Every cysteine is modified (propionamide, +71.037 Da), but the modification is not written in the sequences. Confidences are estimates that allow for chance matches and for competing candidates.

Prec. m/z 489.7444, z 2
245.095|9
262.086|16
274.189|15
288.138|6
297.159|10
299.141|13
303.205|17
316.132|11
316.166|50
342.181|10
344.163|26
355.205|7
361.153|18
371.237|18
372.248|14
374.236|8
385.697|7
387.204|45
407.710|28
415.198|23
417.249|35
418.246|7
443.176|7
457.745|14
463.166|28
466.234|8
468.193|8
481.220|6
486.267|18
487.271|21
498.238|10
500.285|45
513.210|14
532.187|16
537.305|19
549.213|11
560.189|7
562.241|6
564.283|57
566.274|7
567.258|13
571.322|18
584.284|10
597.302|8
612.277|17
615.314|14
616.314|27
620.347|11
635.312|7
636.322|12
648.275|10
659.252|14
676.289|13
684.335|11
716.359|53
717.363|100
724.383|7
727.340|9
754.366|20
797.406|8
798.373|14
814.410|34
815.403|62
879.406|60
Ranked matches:
- VN(-17.03)FAM(+15.99)NVGK - doubtful
Interpreted peaks:
245.095|9 (?)
262.086|16 (?)
274.189|15 (?)
288.138|6 (?)
297.159|10 (?)
299.141|13 (?)
303.205|17 (y3)
316.132|11 (internal-N(-17.03)FA)
316.166|50 (a3)
342.181|10 (?)
344.163|26 (b3)
355.205|7 (?)
361.153|18 (internal-M(+15.99)NV)
371.237|18 (?)
372.248|14 (?)
374.236|8 (?)
385.697|7 (?)
387.204|45 (a4)
407.710|28 (?)
415.198|23 (b4)
417.249|35 (y4)
418.246|7 (?)
443.176|7 (?)
457.745|14 (p-CH4SO++)
463.166|28 (internal-N(-17.03)FAM(+15.99))
466.234|8 (?)
468.193|8 (?)
481.220|6 (p-NH3++)
486.267|18 (?)
487.271|21 (?)
498.238|10 (b5-CH4SO)
500.285|45 (y5-CH4SO)
513.210|14 (?)
532.187|16 (?)
537.305|19 (?)
549.213|11 (?)
560.189|7 (?)
562.241|6 (b5)
564.283|57 (y5)
566.274|7 (?)
567.258|13 (?)
571.322|18 (y6-CH4SO)
584.284|10 (?)
597.302|8 (?)
612.277|17 (b6-CH4SO)
615.314|14 (?)
616.314|27 (?)
620.347|11 (?)
635.312|7 (y6)
636.322|12 (?)
648.275|10 (?)
659.252|14 (b6-NH3)
676.289|13 (b6)
684.335|11 (?)
716.359|53 (?)
717.363|100 (?)
724.383|7 (?)
727.340|9 (?)
754.366|20 (?)
797.406|8 (?)
798.373|14 (?)
814.410|34 (?)
815.403|62 (?)
879.406|60 (y8)

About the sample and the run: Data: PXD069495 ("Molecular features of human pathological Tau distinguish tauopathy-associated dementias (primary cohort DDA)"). The sample derives from Homo sapiens. Recorded for this sample: material: cerebral cortex; clinical group: Alzheimer disease; extract: sarkosyl-insoluble fraction. For digestion, trypsin was used. Analysis was carried out on timsTOF Pro.